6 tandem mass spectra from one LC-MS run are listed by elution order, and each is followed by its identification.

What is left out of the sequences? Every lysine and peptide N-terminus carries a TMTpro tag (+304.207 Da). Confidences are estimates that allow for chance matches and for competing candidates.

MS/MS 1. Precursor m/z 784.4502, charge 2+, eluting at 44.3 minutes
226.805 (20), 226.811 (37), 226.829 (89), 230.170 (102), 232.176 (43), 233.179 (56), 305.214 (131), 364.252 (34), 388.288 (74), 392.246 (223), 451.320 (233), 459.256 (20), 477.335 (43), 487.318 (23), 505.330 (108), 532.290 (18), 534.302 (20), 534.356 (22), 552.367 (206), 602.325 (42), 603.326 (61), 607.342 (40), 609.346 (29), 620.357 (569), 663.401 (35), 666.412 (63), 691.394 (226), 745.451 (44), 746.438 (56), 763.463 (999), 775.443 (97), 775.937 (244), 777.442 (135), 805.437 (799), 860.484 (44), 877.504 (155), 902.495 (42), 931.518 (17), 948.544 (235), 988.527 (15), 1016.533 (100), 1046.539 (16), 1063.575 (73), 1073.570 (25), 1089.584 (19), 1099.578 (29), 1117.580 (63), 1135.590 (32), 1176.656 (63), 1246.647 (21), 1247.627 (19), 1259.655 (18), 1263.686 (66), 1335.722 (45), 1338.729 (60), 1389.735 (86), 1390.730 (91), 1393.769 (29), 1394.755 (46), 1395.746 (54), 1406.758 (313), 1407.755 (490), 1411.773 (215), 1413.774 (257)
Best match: SLDANPNTK (confident, 99%)
Chemical formula: C55[13C]14H116N14[15N]4O22 | Calculated mass: 1566.8863 Da | From protein: Restriction endonuclease type I HsdR N-terminal domain-containing protein (Bd2673, Q6MJU5) | Organism: Bdellovibrio bacteriovorus
Marked peaks: 305.214 -> tag ion, 364.252 -> a_1+, 392.246 -> b_1+, 451.320 -> y_1+, 477.335 -> a_2+, 487.318 -> b_2-H2O+, 505.330 -> b_2+, 532.290 -> y_7++, 534.356 -> y_2-H2O+, 552.367 -> y_2+, 620.357 -> b_3+, 663.401 -> a_4+, 666.412 -> y_3+, 691.394 -> b_4+, 745.451 -> y_4-H2O+, 746.438 -> y_4-NH3+, 763.463 -> y_4+, 775.443 -> parent-H2O++, 775.937 -> parent-NH3++, 777.442 -> a_5+, 805.437 -> b_5+, 860.484 -> y_5-NH3+, 877.504 -> y_5+, 902.495 -> b_6+, 931.518 -> y_6-NH3+, 948.544 -> y_6+, 1016.533 -> b_7+, 1046.539 -> y_7-NH3+, 1063.575 -> y_7+, 1089.584 -> a_8+, 1099.578 -> b_8-H2O+, 1117.580 -> b_8+, 1176.656 -> y_8+

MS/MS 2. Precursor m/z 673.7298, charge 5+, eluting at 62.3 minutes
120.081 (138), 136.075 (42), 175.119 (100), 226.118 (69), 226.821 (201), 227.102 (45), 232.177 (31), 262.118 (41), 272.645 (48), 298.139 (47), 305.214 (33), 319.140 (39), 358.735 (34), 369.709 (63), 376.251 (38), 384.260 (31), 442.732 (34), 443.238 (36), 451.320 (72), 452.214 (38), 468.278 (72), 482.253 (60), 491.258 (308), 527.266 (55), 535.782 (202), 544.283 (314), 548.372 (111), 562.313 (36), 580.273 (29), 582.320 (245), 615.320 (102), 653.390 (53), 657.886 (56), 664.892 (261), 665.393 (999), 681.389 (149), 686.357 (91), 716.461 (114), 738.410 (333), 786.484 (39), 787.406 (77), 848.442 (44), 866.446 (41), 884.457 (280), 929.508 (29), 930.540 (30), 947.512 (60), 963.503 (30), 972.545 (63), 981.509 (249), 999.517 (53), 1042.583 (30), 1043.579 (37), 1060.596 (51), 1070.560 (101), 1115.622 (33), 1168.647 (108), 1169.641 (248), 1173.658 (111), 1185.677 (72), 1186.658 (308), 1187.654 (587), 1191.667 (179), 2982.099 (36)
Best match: YNVGFNAPGAPEAGATNGYNNPPTAAPGNTR (fairly confident, 90%)
Chemical formula: C140[13C]7H219N41[15N]2O48 | Calculated mass: 3363.6193 Da | From protein: Fimbrial protein pilA (pilA, Q6MNG6) | Organism: Bdellovibrio bacteriovorus
Marked peaks: 120.081 -> imm. F, 136.075 -> imm. Y, 175.119 -> y_1+, 226.118 -> internal APG, 272.645 -> y_5++, 298.139 -> internal APE, 305.214 -> tag ion, 319.140 -> internal GFN, 442.732 -> y_9++, 443.238 -> y_9++ iso1, 452.214 -> internal PGAPE, 468.278 -> b_1+, 482.253 -> y_10-H2O++, 491.258 -> y_10++, 544.283 -> y_5+, 580.273 -> y_30^5, 582.320 -> b_2+, 615.320 -> y_6+, 653.390 -> a_3+, 681.389 -> b_3+, 686.357 -> y_7+, 738.410 -> b_4+, 787.406 -> y_8+, 866.446 -> y_9-H2O+, 884.457 -> y_9+, 963.503 -> y_10-H2O+, 981.509 -> y_10+, 999.517 -> b_6+, 1070.560 -> b_7+

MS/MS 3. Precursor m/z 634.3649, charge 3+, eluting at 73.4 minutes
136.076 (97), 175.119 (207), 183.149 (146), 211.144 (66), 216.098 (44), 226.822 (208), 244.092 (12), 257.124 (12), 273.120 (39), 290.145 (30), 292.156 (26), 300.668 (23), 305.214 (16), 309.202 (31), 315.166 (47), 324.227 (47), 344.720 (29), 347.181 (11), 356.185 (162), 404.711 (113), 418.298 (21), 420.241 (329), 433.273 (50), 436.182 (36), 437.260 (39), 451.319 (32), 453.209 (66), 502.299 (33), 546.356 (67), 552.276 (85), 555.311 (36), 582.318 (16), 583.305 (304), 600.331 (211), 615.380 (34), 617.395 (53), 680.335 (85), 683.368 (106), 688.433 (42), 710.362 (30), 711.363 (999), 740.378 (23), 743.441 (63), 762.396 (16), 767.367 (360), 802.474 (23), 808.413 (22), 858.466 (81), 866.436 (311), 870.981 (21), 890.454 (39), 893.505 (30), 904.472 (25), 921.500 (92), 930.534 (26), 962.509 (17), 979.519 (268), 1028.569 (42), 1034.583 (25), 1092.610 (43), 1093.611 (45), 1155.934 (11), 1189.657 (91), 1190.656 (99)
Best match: QIAANAGLDGAIVLDR (fairly confident, 90%)
Chemical formula: C76[13C]7H142N22[15N]2O26 | Calculated mass: 1900.0703 Da | From protein: Chaperonin GroEL (groEL, Q6MRI1) | Organism: Bdellovibrio bacteriovorus
Marked peaks: 175.119 -> y_1+, 273.120 -> y_2-NH3+, 290.145 -> y_2+, 305.214 -> tag ion, 433.273 -> b_1+, 502.299 -> y_4+, 546.356 -> b_2+, 615.380 -> y_5+, 617.395 -> b_3+, 688.433 -> b_4+, 743.441 -> y_7+, 802.474 -> b_5+, 858.466 -> y_8+, 930.534 -> b_7+, 1028.569 -> y_10+
Probably mixed in: DYQPLLVSQVYDR, charge 3, m/z 634.01; its peaks: 453.209 -> y_3+, 552.276 -> y_4+, 583.305 -> b_2+, 680.335 -> y_5+, 711.363 -> b_3+, 767.367 -> y_6+, 808.413 -> b_4+, 866.436 -> y_7+, 921.500 -> b_5+, 979.519 -> y_8+, 1034.583 -> b_6+, 1092.610 -> y_9+, 1189.657 -> y_10+

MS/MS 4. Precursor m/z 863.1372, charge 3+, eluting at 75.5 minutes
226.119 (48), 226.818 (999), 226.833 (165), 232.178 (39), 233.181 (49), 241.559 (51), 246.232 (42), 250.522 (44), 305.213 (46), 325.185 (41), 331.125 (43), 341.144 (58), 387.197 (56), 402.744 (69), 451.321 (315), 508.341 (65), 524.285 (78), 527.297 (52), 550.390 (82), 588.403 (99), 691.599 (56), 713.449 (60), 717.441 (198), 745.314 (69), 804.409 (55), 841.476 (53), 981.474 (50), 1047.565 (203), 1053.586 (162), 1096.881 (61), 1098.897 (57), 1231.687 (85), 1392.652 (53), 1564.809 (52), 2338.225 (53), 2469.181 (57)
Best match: GLIESQDIAVGM(ox)PQDYVK (fairly confident, 90%)
Chemical formula: C102[13C]14H189N23[15N]4O36S | Calculated mass: 2586.3860 Da | From protein: Lipoprotein (Bd0803, Q6MPP5) | Organism: Bdellovibrio bacteriovorus
Marked peaks: 305.213 -> tag ion, 331.125 -> internal SQD, 341.144 -> internal PQD, 451.321 -> y_1+, 527.297 -> y_6++, 550.390 -> y_2+, 588.403 -> b_3+, 713.449 -> y_3+, 717.441 -> b_4+, 1047.565 -> b_7+, 1053.586 -> y_6+, 1231.687 -> b_9+

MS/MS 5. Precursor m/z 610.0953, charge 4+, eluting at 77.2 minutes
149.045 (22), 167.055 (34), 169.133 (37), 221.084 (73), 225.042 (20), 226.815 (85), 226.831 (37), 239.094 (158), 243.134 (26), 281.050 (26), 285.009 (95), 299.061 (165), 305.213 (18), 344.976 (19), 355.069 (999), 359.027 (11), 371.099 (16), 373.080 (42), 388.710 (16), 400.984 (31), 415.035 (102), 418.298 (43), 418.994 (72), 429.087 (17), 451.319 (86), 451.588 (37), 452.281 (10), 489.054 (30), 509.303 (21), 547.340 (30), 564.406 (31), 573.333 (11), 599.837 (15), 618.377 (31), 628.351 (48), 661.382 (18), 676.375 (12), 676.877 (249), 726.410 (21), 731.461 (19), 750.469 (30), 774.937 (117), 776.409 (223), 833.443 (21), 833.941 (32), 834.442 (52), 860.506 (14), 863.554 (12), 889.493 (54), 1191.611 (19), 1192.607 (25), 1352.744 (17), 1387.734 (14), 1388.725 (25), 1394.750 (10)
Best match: LENDIPVPGSVFREEK (confident, 99%)
Chemical formula: C97[13C]14H179N23[15N]4O33 | Calculated mass: 2436.3510 Da | From protein: PLD phosphodiesterase domain-containing protein (Bd1257, Q6MNJ6) | Organism: Bdellovibrio bacteriovorus
Marked peaks: 305.213 -> tag ion, 418.298 -> b_1+, 451.319 -> y_1+, 451.588 -> y_9+++, 547.340 -> b_2+, 599.837 -> y_7++, 628.351 -> y_8++, 661.382 -> b_3+, 676.877 -> y_9++, 726.410 -> y_10++, 774.937 -> y_11++, 776.409 -> b_4+, 889.493 -> b_5+, 1352.744 -> y_9+

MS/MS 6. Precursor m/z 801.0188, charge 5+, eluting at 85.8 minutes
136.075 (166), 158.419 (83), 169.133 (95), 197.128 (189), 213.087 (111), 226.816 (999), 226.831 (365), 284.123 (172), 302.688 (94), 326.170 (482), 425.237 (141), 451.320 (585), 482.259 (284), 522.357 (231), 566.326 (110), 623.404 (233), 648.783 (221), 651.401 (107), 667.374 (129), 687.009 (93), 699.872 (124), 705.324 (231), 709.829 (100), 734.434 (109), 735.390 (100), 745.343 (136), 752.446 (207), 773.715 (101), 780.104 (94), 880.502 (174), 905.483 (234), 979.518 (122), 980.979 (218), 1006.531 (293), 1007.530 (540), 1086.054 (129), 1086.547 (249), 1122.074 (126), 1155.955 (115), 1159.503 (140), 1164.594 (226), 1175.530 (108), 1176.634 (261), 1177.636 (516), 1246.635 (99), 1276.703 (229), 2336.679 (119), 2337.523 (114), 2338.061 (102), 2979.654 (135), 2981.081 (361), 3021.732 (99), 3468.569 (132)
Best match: NFTPDLLTDQTSAHDPLVGYIPEGYTVETAK (fairly confident, 90%)
Chemical formula: C168[13C]14H280N38[15N]4O58 | Calculated mass: 4000.0603 Da | From protein: Urocanate hydratase (hutU, Q6MJM2) | Organism: Bdellovibrio bacteriovorus
Marked peaks: 136.075 -> imm. Y, 284.123 -> internal PEG, 326.170 -> internal PDL, 425.237 -> internal DPLV, 451.320 -> y_1+, 522.357 -> y_2+, 566.326 -> b_2+, 623.404 -> y_3+, 667.374 -> b_3+, 699.872 -> y_10++, 734.434 -> y_4-H2O+, 752.446 -> y_4+, 980.979 -> b_15++, 1086.054 -> b_17++, 1086.547 -> b_17++ iso1

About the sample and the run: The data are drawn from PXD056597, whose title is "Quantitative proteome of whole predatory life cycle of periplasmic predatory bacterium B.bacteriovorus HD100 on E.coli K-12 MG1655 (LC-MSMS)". Sampled organism(s): Bdellovibrio bacteriovorus HD100. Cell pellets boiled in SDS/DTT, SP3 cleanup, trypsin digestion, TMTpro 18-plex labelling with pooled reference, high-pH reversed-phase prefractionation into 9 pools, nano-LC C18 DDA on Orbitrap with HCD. The sample: strain: HD100 and K-12 MG1655; material: cell pellet; genotype: wild type; medium: Ca/HEPES buffer. Protein digestion was performed with trypsin. Instrument | Orbitrap Fusion Lumos.